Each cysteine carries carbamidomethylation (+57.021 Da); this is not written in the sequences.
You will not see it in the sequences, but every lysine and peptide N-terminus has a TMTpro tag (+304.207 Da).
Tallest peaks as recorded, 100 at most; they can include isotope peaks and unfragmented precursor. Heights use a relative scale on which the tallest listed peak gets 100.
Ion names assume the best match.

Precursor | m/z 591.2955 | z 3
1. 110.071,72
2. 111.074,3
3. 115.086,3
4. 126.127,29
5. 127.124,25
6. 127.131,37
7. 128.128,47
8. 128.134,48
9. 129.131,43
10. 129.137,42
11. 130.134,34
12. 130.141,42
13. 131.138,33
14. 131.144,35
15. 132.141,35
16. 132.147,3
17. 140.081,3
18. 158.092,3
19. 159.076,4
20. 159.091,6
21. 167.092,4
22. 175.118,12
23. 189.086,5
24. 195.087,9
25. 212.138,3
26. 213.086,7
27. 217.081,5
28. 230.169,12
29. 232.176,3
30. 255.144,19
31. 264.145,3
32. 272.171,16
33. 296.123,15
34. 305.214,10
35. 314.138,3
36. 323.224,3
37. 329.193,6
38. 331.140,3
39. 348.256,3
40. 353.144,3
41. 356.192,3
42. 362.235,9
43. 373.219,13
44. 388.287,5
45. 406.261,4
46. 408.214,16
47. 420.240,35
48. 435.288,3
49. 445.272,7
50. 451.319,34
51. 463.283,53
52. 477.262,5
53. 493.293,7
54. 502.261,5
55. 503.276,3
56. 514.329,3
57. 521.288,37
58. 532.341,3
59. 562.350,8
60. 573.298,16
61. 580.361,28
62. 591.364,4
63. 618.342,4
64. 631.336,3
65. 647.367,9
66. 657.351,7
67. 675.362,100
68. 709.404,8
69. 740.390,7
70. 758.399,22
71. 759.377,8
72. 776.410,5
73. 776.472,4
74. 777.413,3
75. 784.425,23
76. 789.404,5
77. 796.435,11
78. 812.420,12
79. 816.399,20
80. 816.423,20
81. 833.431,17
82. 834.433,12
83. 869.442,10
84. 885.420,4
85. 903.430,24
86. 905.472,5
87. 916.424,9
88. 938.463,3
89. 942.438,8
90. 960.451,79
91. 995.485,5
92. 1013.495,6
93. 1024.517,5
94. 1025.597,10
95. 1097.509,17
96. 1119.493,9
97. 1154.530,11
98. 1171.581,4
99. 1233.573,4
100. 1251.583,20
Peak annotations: 110.07 (Imm-H); 111.07 (Imm-H 13C); 126.13 (reporter); 127.12 (reporter); 127.13 (reporter); 128.13 (reporter); 128.13 (reporter); 129.13 (reporter); 129.14 (reporter); 130.13 (reporter); 130.14 (reporter); 131.14 (reporter); 131.14 (reporter); 132.14 (reporter); 132.15 (reporter); 158.09 (y(1)-NH3); 159.09 (Imm-W); 167.09 (internal-GH-CO); 175.12 (y(1)); 195.09 (internal-GH); 255.14 (y(2)-NH3); 272.17 (y(2)); 305.21 (whole tag); 331.14 (internal-SGW); 356.19 (y(3)-NH3); 373.22 (y(3)); 420.24 (b(1)); 493.29 (a(2)); 502.26 (y(4)); 503.28 (b(2)-H2O); 521.29 (b(2)); 573.30 (y(5)); 618.34 (b(3)); 647.37 (a(4)); 657.35 (b(4)-H2O); 675.36 (b(4)); 759.38 (y(6)); 784.43 (a(5)); 812.42 (b(5)); 816.40 (y(7)); 869.44 (b(6)); 885.42 (y(8)-H2O); 903.43 (y(8)); 938.46 (b(7)-H2O); 942.44 (y(9)-H2O); 960.45 (y(9)); 995.49 (b(8)-H2O); 1013.50 (b(8)); 1097.51 (y(10)); 1154.53 (y(11)); 1233.57 (y(12)-H2O); 1251.58 (y(12))
Proposed peptide: DTPGHGSGWAETPR
Conf.: 99%
Calculated monoisotopic mass: 1770.8610 Da | Matched intensity: 72% | Backbone bonds with an ion: 13 of 13 | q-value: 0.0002 | From protein: Splicing factor 3B subunit 1 (Sf3b1, Q99NB9) | Protein positions: 302-315 | Species: Mus musculus | Precursor neutral mass: 1770.865 Da | Stretches of unproven order: none

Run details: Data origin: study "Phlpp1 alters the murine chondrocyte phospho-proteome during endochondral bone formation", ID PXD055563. Sample source (organism): Mus musculus. Recorded for this sample: material: chondrocytes; extract: total protein (unenriched); fraction: 03. Digestion enzyme: trypsin. Note that the instrument was Orbitrap Fusion Lumos.